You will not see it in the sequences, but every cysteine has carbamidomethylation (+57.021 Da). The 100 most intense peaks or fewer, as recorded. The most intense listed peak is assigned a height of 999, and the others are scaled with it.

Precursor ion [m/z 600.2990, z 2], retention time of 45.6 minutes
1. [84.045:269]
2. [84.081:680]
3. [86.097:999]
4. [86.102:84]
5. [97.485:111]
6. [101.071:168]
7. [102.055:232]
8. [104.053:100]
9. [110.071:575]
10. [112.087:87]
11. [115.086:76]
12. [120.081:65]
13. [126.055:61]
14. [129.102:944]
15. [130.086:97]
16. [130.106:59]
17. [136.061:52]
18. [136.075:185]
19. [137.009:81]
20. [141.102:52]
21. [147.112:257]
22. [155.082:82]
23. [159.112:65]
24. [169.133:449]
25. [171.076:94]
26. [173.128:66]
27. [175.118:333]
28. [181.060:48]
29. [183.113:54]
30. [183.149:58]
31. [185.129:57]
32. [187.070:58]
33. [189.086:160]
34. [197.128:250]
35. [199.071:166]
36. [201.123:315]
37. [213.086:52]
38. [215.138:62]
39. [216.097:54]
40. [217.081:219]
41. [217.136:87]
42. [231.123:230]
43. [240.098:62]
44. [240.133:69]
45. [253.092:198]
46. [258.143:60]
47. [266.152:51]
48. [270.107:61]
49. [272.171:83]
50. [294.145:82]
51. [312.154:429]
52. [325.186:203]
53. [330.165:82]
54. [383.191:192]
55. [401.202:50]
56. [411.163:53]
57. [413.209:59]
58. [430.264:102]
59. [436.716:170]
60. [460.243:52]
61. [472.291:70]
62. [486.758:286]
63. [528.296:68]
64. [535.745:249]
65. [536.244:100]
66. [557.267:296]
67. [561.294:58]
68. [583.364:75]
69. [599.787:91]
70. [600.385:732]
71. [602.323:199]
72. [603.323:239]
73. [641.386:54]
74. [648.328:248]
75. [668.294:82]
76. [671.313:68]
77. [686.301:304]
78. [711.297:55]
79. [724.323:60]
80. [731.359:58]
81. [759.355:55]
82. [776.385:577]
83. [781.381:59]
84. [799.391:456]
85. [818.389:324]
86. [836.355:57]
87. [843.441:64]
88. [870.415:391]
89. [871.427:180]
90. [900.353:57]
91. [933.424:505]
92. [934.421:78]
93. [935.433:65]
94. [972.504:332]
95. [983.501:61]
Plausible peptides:
1. ESLALQ(deam)GSHEK	0.99
Theoretical neutral mass: 1198.5830 Da | Share of listed intensity explained: 40% | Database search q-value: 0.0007 | Measured neutral mass: 1198.583 Da | Residues the ladder does not order: E1-S2, G7-S8, H9-E10
Peak assignments: y1 at 147.112; y3 at 413.209; y5 at 557.267; y6 at 686.301; y7 at 799.391; b2 at 217.081; b3 at 330.165; b4 at 401.202; y1-H2O at 129.102; y1-NH3 at 130.086; y2-H2O at 258.143; y6-H2O at 668.294; y7-H2O at 781.381; b2-H2O at 199.071; b3-H2O at 312.154; b4-H2O at 383.191; a1 at 102.055; a2 at 189.086; int(Q(deam)GSH) at 411.163; imm(E-H2O) at 84.045; imm(K-NH3) at 84.081; imm(L/I) at 86.097; imm(H) at 110.071; y1-H2O M+1 at 130.106

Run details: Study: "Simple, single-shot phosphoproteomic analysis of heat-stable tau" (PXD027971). The study covers Macaca mulatta and Rattus norvegicus. The sample: material: dorsolateral prefrontal cortex; time: 15.5 years of age; age group: young; extract: heat-stable fraction, total lysate (unenriched). The protein sample was treated with trypsin for digestion. Spectrometer: Q Exactive.